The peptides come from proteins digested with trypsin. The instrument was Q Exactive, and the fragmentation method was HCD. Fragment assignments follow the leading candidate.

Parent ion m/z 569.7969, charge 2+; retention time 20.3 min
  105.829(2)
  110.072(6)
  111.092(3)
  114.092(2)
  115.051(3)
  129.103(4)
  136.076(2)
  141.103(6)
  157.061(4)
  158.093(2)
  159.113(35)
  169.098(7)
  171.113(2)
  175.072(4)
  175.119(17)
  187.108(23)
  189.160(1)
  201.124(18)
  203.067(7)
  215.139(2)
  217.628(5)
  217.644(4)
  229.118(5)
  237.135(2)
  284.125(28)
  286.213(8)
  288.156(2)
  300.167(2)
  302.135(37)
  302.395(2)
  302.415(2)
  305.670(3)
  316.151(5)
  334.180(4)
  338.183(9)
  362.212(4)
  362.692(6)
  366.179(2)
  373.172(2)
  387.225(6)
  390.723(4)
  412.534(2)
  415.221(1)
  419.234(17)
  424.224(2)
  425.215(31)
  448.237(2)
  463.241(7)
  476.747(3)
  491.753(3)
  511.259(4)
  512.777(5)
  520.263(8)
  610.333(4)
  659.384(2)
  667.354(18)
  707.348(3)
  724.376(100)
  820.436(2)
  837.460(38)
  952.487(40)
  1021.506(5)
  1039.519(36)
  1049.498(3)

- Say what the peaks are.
  175.12 y(1); 338.18 y(2); 425.22 y(3); 667.35 y(4); 334.18 y(4)²⁺; 724.38 y(5); 362.69 y(5)²⁺; 837.46 y(6); 419.23 y(6)²⁺; 952.49 y(7); 476.75 y(7)²⁺; 1039.52 y(8); 520.26 y(8)²⁺; 187.11 b(2); 302.14 b(3); 415.22 b(4); 158.09 y(1)-NH3; 707.35 y(5)-NH3; 820.44 y(6)-NH3; 1021.51 y(8)-H2O; 511.26 y(8)-H2O²⁺; 169.10 b(2)-H2O; 284.13 b(3)-H2O; 159.11 a(2); 387.23 a(4); 171.11 internal LG; 175.07 internal SD-CO; 201.12 internal DL-CO; 203.07 internal SD; 229.12 internal DL; 300.17 internal GK[GG]; 316.15 internal SDL; 373.17 internal SDLG; 136.08 imm Y

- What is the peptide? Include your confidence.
  VSDLGK[GG]SYR
Certainty: 99%

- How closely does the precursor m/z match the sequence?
  The calculated value is m/z 569.7962, and the resulting error is +1.2 ppm.

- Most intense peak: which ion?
  m/z: 724.376 | Ion: y(5) | Description: the last 5 residues (GKSYR), charge 1+